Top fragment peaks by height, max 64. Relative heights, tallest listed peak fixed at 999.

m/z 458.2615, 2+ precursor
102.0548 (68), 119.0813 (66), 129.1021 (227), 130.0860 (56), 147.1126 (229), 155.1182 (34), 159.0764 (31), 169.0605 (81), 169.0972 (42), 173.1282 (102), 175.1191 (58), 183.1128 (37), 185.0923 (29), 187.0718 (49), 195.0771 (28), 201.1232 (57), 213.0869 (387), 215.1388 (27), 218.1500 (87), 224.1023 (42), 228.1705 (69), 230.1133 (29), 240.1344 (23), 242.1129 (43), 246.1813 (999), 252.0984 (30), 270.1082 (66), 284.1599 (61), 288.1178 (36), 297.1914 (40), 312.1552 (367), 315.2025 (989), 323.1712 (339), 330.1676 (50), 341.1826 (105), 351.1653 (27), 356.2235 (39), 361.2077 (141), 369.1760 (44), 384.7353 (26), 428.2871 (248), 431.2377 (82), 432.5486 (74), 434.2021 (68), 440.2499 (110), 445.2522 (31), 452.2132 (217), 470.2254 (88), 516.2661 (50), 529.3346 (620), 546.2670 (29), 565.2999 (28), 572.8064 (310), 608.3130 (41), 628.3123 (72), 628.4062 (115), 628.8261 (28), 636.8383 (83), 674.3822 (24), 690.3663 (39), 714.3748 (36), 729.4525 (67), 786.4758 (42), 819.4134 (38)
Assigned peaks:
147.1126: y1+
218.1500: y2+
315.2025: y3+
428.2871: y4+
529.3346: y5+
628.4062: y6+
729.4525: y7+
786.4758: y8+
187.0718: b2+
288.1178: b3+
129.1021: y1-H2O+
130.0860: y1-NH3+
201.1232: y2-NH3+
297.1914: y3-H2O+
356.2235: y7-H2O++
384.7353: y8-H2O++
169.0605: b2-H2O+
270.1082: b3-H2O+
369.1760: b4-H2O+
470.2254: b5-H2O+
102.0548: a1+
159.0764: a2+
Best hit: EGTVTLPAK
Match probability: 0.99
Cleavages seen: 8 of 8
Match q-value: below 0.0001
Protein: Beta sliding clamp (Amuc_0816, B2UQB4)
Position in protein: 64-72
Species: Akkermansia muciniphila
Order not shown by the fragments: none

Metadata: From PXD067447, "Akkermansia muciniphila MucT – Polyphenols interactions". Organism(s): Akkermansia muciniphila ATCC BAA-835. Experimental condition: strain: MucT (ATCC BAA-835); material: cells; medium: basal medium; treatment: vehicle control; time: 12 h. Proteolytic enzyme: trypsin. How were the spectra acquired? On Orbitrap Exploris 480, using HCD.